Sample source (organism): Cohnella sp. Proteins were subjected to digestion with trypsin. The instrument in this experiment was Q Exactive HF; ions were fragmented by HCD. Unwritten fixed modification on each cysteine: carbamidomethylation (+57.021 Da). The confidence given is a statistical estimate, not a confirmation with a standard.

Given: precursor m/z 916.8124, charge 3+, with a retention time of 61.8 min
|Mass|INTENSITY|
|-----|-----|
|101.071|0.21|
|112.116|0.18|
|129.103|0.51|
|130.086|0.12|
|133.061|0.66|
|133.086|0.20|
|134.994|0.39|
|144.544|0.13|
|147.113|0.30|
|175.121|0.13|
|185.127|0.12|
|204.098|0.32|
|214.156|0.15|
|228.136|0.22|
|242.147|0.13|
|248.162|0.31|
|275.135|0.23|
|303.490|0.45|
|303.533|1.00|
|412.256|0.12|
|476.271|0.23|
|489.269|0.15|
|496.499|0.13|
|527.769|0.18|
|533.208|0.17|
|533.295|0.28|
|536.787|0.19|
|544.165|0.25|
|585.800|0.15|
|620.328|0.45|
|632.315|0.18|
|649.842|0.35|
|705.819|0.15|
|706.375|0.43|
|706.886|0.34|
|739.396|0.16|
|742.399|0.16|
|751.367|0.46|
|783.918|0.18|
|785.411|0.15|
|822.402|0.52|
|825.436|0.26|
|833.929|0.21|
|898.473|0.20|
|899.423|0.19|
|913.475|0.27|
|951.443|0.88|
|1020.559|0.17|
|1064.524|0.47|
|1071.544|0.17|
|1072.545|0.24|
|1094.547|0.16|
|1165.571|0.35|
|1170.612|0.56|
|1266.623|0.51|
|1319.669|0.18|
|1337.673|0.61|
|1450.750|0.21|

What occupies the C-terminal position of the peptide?
Lysine, i.e. K.

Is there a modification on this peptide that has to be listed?
No reportable modification.

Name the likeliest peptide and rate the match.
KLADQTQQSAVQIATTLEAMSGDITK [confident]

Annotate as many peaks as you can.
{"101.071": "imm(Q)", "129.103": "y1-18", "130.086": "y1-17", "147.113": "y1", "185.127": "LA internal", "228.136": "VQ internal", "248.162": "y2", "412.256": "AVQI internal", "476.271": "y4", "527.769": "b10-17(2+)", "533.295": "y5", "585.800": "b11(2+)", "620.328": "y6", "649.842": "b12(2+)", "706.375": "b13(2+)", "751.367": "y7", "783.918": "b15-17(2+)", "785.411": "b7", "822.402": "y8", "833.929": "b16-18(2+)", "913.475": "b8", "951.443": "y9", "1064.524": "y10", "1071.544": "b10", "1165.571": "y11", "1170.612": "b11", "1266.623": "y12", "1319.669": "y13-18", "1337.673": "y13", "1450.750": "y14"}